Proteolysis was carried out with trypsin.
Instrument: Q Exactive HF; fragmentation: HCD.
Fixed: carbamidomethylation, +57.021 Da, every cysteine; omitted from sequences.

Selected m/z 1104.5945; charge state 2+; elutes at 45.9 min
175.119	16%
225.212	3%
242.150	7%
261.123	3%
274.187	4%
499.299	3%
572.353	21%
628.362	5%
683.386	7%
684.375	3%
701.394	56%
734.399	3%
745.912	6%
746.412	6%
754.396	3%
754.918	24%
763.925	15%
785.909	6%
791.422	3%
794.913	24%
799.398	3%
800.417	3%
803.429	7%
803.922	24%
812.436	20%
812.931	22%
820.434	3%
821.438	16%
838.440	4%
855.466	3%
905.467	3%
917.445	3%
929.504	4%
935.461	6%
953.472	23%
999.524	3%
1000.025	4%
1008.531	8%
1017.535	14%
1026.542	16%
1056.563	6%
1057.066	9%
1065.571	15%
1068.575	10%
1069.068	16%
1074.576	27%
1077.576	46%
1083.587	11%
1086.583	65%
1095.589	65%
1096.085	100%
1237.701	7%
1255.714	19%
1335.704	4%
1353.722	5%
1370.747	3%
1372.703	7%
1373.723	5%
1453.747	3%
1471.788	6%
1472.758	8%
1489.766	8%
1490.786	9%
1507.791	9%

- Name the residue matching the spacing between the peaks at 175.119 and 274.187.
  The residue matching the gap of 99.068 is valine (V), residue mass 99.068.

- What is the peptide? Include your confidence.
  LQLPDDRDGLRLDEGQIVR, firm, 99%

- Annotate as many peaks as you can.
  {"175.119": "y1+", "274.187": "y2+", "572.353": "y5+", "701.394": "y6+", "929.504": "y8+", "1255.714": "y11+", "628.362": "y11++", "1370.747": "y12+", "763.925": "y13++", "821.438": "y14++", "242.150": "b2+", "838.440": "b7+", "953.472": "b8+", "1507.791": "b13+", "754.396": "b13++", "1017.535": "b18++", "683.386": "y6-H2O+", "684.375": "y6-NH3+", "799.398": "y7-NH3+", "1068.575": "y9-NH3+", "1237.701": "y11-H2O+", "1353.722": "y12-NH3+", "754.918": "y13-H2O++", "812.436": "y14-H2O++", "812.931": "y14-NH3++", "820.434": "b7-H2O+", "935.461": "b8-H2O+", "1489.766": "b13-H2O+", "1008.531": "b18-H2O++", "1095.589": "p-H2O++", "1096.085": "p-NH3++"}

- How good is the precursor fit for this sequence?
  Theoretical m/z = 1104.5902, thus error = +3.9 ppm.

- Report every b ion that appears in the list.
  b2, b7, b8, b13 and b18.

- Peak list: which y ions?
  y1, y2, y5, y6, y8, y11, y12, y13 and y14.

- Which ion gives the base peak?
  Assignment for m/z 1096.085: p-NH3++, i.e. the whole peptide after loss of ammonia.